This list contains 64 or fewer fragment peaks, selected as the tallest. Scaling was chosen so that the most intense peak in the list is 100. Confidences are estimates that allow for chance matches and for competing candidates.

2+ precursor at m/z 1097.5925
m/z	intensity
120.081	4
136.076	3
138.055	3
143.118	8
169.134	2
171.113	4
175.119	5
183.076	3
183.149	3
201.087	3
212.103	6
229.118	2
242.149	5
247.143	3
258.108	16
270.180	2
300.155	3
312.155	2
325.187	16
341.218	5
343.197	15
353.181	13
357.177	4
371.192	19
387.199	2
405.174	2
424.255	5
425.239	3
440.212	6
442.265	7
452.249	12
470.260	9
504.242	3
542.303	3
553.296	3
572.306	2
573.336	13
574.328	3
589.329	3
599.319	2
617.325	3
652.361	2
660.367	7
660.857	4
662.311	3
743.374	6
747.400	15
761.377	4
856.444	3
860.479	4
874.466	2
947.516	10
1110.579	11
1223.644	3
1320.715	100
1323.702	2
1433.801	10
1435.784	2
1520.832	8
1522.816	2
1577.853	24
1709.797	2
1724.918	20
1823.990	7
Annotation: y1 +R at 175.119; y5 at 573.336; y6 +S at 660.367; y7 +S at 747.400; y8 +I at 860.479; y9 +S at 947.516; y10 +Y at 1110.579; y12 +PI at 1320.715; y12++ at 660.857; y13 +L at 1433.801; y14 +S at 1520.832; y15 +G at 1577.853; y16 +F at 1724.918; y17 +V at 1823.990; b2 +EA at 201.087; b3 +G at 258.108; b4 +I at 371.192; b5 +V at 470.260; b6 +F at 617.325; b8 +GS at 761.377; b9 +L at 874.466; b2-H2O at 183.076; b4-H2O at 353.181; b5-H2O at 452.249; b6-H2O at 599.319; b8-H2O at 743.374; a4 at 343.197; a5 at 442.265; a6 at 589.329; GI-CO internal at 143.118; GI internal at 171.113; AGI internal at 242.149; VF internal at 247.143; GIV internal at 270.180; AGIV internal at 341.218; imm. F at 120.081; imm. Y at 136.076
Interpretation: EAGIVFGSLPIYSISSPTSLR
P(correct): 0.99
Alternative assignments: none close
Elemental formula: C100H160N24O31; Mass error: +1.1 ppm; Share of listed intensity explained: 80%; Source protein: WD repeat-containing protein 64 (WDR64, B1ANS9); Residues: 1004-1024; Protein's organism: Homo sapiens

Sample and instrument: The sample was prepared from Homo sapiens. Sample details: material: ejaculated spermatozoa. The protease used was trypsin. Fragmentation = HCD.